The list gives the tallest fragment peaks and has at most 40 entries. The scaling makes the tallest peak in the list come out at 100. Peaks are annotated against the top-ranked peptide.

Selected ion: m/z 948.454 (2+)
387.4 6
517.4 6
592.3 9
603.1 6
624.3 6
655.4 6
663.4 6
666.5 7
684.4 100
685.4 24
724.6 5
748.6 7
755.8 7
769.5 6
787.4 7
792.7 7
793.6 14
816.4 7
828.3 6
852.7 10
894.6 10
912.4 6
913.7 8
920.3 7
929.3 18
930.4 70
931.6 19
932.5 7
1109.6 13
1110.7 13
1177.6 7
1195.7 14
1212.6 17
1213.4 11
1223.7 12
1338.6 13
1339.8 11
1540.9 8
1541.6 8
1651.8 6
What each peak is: {"y3": 387.4, "b6-H2O": 655.4, "y6-H2O": 666.5, "y6": 684.4, "y6 M+1": 685.4, "b7-H2O": 769.5, "b7": 787.4, "y8": 852.7, "b8-H2O": 929.3, "b8-NH3": 930.4, "y10": 1109.6, "b11-NH3": 1195.7, "b11": 1212.6, "b11 M+1": 1213.4, "y11": 1223.7, "y12": 1338.6, "y12 M+1": 1339.8, "y14": 1540.9, "y15-NH3": 1651.8}
Rank 1: QVQSDDNC(+57.02)PPAPAEVLR, 0.99
Formula: C78H126N24O29S | Cleavages seen: 7 of 16 | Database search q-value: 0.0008 | Observed mass: 1894.893 Da

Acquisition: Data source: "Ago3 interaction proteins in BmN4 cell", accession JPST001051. The sample was obtained from Bombyx mori. Sample details: strain: BmN4; material: cell lysate; extract: anti-Ago3 immunoprecipitate. The protein sample was treated with trypsin for digestion. Instrument and fragmentation method: LTQ Orbitrap Velos, CID. Low-resolution MS/MS; allow 0.5 m/z on fragment masses.